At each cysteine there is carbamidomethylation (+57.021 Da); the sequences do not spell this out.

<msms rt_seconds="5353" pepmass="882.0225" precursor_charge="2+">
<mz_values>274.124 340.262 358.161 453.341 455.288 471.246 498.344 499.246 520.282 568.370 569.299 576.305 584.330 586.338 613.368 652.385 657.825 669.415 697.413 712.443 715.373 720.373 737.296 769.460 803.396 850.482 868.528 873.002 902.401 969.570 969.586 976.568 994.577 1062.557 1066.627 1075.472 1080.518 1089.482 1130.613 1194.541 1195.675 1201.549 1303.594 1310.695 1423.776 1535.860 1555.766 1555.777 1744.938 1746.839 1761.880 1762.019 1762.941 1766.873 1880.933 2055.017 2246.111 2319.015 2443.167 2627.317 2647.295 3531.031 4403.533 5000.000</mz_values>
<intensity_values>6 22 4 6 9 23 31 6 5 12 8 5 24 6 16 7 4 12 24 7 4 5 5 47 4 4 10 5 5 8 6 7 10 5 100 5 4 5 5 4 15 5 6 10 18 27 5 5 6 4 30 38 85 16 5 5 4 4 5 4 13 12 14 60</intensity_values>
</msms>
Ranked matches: {"LLLLDEPTVGVDPLLR": "90%", "LLILDEPTVGVDPLLR": "10%"}
These differ only by I and L, which have the same mass.
Modified residues: none | Elemental formula: C81H139N19O24 | Monoisotopic mass: 1762.0240 Da | Mass error: +3.6 ppm | Share of listed intensity explained: 45% | Precursor neutral mass: 1762.030 Da
Annotation for the leading candidate:
  340.262 b3
  358.161 internal LDE
  453.341 b4
  455.288 internal LLLD
  471.246 internal LLDE
  498.344 y4
  568.370 b5
  613.368 y5
  669.415 a6
  697.413 b6
  712.443 y6
  769.460 y7
  868.528 y8
  873.002 parent-H2O(2+)
  969.570 y9
  976.568 b9-H2O
  994.577 b9
  1066.627 y10
  1195.675 y11
  1310.695 y12
  1423.776 y13

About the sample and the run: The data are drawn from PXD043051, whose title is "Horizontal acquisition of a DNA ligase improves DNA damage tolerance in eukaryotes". The specimen is from Adineta vaga. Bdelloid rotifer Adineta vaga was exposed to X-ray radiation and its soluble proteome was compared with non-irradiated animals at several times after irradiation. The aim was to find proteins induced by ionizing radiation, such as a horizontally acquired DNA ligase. Recorded for this sample: material: whole animal soluble protein extract. Proteins were digested with trypsin. Acquisition instrument: timsTOF Pro.